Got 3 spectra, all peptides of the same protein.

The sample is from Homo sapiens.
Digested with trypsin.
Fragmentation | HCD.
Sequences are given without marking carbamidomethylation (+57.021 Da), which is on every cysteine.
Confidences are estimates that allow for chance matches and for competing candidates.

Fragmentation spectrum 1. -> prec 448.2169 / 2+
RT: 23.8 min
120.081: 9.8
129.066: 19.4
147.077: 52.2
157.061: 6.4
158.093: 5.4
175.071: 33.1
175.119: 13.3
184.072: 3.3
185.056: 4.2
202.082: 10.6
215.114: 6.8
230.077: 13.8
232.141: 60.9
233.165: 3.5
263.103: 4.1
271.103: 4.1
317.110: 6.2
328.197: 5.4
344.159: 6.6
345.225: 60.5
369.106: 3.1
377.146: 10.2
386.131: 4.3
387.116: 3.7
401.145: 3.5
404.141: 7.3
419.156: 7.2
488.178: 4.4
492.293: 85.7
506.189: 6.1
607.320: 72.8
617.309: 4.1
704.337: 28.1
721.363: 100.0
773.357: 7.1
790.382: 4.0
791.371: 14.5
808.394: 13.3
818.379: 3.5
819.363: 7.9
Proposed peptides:
  SSNDFIGR (0.99)
Fragment annotation:
  175.119 y1
  232.141 y2
  345.225 y3
  492.293 y4
  607.320 y5
  721.363 y6
  808.394 y7
  175.071 b2
  404.141 b4
  158.093 y1-NH3
  215.114 y2-NH3
  328.197 y3-NH3
  704.337 y6-NH3
  790.382 y7-H2O
  791.371 y7-NH3
  157.061 b2-H2O
  271.103 b3-H2O
  386.131 b4-H2O
  387.116 b4-NH3
  147.077 a2
  184.072 int. SN-H2O
  202.082 int. SN
  230.077 int. ND
  263.103 int. DF
  317.110 int. SND
  377.146 int. NDF
  120.081 Imm-F

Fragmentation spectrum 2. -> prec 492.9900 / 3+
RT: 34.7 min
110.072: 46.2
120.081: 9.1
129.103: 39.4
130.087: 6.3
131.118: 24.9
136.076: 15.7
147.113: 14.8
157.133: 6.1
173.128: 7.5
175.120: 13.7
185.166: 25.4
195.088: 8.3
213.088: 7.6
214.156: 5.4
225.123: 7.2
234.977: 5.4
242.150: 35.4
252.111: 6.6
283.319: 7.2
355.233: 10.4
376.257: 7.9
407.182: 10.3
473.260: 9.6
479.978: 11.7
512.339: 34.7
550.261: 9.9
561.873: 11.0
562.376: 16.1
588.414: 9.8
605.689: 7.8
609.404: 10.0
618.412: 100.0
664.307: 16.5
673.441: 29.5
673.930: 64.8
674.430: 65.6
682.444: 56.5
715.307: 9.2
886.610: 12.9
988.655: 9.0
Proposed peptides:
  IQLVHGLKLVKTK (0.90)
Fragment annotation:
  147.113 y1
  376.257 y3
  588.414 y5
  886.610 y8
  512.339 y9²⁺
  561.873 y10²⁺
  618.412 y11²⁺
  682.444 y12²⁺
  242.150 b2
  355.233 b3
  129.103 y1-H2O
  130.087 y1-NH3
  609.404 y11-H2O²⁺
  673.441 y12-H2O²⁺
  673.930 y12-NH3²⁺
  225.123 b2-NH3
  214.156 a2
  195.088 int. HG
  110.072 Imm-H
  674.430 y12-NH3²⁺ 13C

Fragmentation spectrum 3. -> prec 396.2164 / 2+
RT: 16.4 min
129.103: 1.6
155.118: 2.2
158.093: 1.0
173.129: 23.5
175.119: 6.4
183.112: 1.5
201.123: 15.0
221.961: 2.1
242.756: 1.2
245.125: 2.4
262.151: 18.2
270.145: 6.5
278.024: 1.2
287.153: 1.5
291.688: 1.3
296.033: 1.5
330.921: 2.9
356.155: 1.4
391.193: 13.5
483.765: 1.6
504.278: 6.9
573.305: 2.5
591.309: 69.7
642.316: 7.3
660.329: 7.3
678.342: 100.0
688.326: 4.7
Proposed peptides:
  ISSLESR (0.99)
Fragment annotation:
  175.119 y1
  262.151 y2
  391.193 y3
  504.278 y4
  591.309 y5
  678.342 y6
  201.123 b2
  158.093 y1-NH3
  245.125 y2-NH3
  287.153 y5-H2O²⁺
  660.329 y6-H2O
  183.112 b2-H2O
  270.145 b3-H2O
  173.129 a2

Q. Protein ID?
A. Synaptotagmin-17 (SYT17, Q9BSW7).

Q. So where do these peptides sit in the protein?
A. ISSLESR (109-115), IQLVHGLKLVKTK (363-375), SSNDFIGR (417-424).

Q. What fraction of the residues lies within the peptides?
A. The peptides include 28 of the 474 residues of the protein (6%).